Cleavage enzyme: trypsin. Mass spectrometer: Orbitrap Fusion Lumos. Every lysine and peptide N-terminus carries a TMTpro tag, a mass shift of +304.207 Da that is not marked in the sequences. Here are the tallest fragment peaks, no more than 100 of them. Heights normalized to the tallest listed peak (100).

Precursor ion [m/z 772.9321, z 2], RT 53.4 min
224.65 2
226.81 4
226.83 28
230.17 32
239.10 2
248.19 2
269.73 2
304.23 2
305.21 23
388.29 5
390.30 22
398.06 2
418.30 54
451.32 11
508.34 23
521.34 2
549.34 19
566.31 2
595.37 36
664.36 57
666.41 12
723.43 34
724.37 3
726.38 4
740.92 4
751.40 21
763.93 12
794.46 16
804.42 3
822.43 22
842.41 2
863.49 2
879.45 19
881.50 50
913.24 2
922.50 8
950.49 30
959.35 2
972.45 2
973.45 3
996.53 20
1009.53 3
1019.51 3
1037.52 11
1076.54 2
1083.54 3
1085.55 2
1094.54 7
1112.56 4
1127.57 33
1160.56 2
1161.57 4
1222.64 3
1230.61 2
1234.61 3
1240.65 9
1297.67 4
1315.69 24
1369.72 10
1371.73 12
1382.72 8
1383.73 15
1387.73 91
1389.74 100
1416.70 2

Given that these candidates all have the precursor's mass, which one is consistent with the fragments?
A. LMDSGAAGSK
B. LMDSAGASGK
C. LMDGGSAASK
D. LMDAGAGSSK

Candidate B. The number of matched b and y ions is 14 for A, 18 for B, 8 for C and 8 for D.

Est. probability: 0.99
Fragment ions: 664.36: b3; 418.30: b1; 881.50: y7; 595.37: y3; 723.43: y5; 1127.57: y9; 950.49: b7; 305.21: intact tag; 508.34: y2; 822.43: b5; 390.30: a1; 751.40: b4; 996.53: y8; 549.34: b2; 879.45: b6; 794.46: y6; 763.93: p-H2O++; 666.41: y4; 451.32: y1; 1037.52: b8; 922.50: a7; 1094.54: b9; 1009.53: a8; 1019.51: b8-H2O; 804.42: b5-H2O; 863.49: y7-H2O; 1076.54: b9-H2O; 521.34: a2